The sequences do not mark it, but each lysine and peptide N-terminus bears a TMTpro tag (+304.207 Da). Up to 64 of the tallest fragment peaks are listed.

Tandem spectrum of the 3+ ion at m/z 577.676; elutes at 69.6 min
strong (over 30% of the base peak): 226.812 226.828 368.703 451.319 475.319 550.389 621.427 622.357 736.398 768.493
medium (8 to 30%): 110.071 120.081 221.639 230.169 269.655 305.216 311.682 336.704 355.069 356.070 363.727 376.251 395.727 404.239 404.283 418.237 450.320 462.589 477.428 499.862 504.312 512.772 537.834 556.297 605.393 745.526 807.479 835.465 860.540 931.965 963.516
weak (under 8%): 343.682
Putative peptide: GLM[+15.9949]NVQFAVK
How sure: 99%
Formula: C66[13C]14H133N15[15N]4O20S; Share of listed intensity explained: 41%; Bond coverage: 8 of 9; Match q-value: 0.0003; Residues the ladder does not order: G1-L2
Marked peaks: y1 = 451.319 | y2 = 550.389 | y3 = 621.427 | y4 = 768.493 | b2 = 475.319 | b3 = 622.357 | b4 = 736.398 | b5 = 835.465 | b6 = 963.516 | imm. F = 120.081 | tag ion = 305.216

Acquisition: Proteolysis was carried out with trypsin. Which instrument? Orbitrap Fusion Lumos.